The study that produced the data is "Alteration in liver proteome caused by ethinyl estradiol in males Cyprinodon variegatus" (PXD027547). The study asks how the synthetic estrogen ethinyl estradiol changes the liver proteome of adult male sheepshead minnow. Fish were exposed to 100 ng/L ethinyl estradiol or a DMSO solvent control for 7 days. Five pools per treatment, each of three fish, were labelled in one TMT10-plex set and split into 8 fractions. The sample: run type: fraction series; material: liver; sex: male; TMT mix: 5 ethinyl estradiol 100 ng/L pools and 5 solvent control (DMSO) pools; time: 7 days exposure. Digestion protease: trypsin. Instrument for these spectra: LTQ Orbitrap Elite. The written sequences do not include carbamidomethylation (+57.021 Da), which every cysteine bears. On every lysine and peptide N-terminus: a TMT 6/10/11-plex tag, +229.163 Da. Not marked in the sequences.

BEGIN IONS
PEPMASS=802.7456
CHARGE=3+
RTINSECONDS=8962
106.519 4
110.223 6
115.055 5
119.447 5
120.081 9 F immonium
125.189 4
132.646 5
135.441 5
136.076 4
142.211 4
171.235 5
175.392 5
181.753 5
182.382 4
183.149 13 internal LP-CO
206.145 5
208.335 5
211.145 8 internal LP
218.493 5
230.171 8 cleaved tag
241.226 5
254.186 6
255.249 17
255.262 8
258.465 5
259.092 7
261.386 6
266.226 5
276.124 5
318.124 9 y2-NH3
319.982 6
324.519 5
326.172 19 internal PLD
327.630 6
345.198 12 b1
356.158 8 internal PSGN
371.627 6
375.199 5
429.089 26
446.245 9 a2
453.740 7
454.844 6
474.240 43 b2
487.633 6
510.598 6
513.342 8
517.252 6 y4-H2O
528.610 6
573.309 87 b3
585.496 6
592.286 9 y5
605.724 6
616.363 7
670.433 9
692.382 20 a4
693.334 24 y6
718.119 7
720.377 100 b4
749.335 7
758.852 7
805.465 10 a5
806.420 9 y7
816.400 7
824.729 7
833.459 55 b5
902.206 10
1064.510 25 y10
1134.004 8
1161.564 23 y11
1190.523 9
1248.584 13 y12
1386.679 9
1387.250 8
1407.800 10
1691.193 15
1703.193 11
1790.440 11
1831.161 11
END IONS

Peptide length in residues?
Number of residues: 20.

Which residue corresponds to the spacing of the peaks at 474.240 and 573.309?
Delta = 99.069; match: valine (V) (residue mass 99.068).

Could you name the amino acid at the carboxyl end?
Arginine, i.e. R.

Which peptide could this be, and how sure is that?
DEVFLPLDSPSGNITGTVCR
Probability correct: 99%
Other contenders: -